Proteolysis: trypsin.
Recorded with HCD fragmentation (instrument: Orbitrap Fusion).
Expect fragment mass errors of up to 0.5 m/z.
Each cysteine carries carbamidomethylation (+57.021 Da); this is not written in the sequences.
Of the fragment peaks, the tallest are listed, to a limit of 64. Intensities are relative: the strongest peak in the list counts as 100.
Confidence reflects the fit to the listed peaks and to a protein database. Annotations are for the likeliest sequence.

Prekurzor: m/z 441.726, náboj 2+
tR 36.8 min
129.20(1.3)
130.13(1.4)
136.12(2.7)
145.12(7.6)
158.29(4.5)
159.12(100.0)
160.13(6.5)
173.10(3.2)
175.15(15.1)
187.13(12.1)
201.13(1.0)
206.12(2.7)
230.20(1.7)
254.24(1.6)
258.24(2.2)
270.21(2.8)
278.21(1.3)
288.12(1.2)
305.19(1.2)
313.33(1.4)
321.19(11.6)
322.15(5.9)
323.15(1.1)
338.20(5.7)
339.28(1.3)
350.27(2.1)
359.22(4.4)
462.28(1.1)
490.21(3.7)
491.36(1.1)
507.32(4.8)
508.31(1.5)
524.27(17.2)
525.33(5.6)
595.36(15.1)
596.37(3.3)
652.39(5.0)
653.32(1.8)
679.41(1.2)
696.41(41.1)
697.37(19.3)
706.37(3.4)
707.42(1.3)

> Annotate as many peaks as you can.
175.15 = y1, 338.20 = y2, 524.27 = y3, 595.36 = y4, 696.41 = y5, 187.13 = b2, 359.22 = b4, 321.19 = y2-NH3, 507.32 = y3-NH3, 270.21 = b3-H2O, 136.12 = immonium Y, 508.31 = y3-NH3 M+1, 525.33 = y3 M+1, 596.37 = y4 M+1, 697.37 = y5 M+1

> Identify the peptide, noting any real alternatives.
* SVTAWYR | secure

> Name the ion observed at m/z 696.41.
m/z 696.41 corresponds to y5, i.e. the last 5 residues (TAWYR), charge 1+.

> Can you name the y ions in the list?
y1, y2, y3, y4 and y5.

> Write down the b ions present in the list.
b2 and b4.